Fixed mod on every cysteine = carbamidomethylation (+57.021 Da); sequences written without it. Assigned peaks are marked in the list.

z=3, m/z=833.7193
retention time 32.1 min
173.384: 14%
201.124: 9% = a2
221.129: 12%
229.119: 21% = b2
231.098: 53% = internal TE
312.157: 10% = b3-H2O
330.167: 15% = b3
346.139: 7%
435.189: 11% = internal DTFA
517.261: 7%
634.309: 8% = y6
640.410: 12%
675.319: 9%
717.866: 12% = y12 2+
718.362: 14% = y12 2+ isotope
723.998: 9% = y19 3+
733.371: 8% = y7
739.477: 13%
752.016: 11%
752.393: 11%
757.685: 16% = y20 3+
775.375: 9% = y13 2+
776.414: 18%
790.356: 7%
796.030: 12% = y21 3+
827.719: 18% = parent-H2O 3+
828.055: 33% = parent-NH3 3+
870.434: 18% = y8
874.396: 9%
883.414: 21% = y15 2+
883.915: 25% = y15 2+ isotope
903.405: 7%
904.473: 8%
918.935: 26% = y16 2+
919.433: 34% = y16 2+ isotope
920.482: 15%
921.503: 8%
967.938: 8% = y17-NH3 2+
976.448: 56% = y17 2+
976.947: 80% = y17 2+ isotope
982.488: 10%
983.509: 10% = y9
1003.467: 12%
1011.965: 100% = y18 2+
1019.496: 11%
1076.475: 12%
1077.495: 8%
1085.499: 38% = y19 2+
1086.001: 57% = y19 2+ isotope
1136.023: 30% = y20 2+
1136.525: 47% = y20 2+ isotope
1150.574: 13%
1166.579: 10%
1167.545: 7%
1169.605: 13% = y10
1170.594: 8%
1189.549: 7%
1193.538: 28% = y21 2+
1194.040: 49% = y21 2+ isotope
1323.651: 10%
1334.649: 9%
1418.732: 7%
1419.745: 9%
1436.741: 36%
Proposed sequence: IDTFADATDDHQWIHVDTEAAK
Conf.: high, 99%
Could also be: none close
Modifications: none | Precursor mass error: +0.4 ppm | Cleavages seen: 14 of 21 | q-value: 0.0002 | Taxon: Ferrimicrobium acidiphilum | Neutral mass: 2498.136 Da | Residues the ladder does not order: T8-D9, H11-Q12, D17-K22

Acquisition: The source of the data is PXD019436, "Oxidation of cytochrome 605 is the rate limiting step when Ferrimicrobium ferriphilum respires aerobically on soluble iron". The sample analysed here came from Ferrimicrobium acidiphilum DSM 19497. Sample details: strain: DSM 19497; material: cells. Proteins were proteolysed with trypsin. Instrument used: Orbitrap Fusion. Fragmentation used: HCD.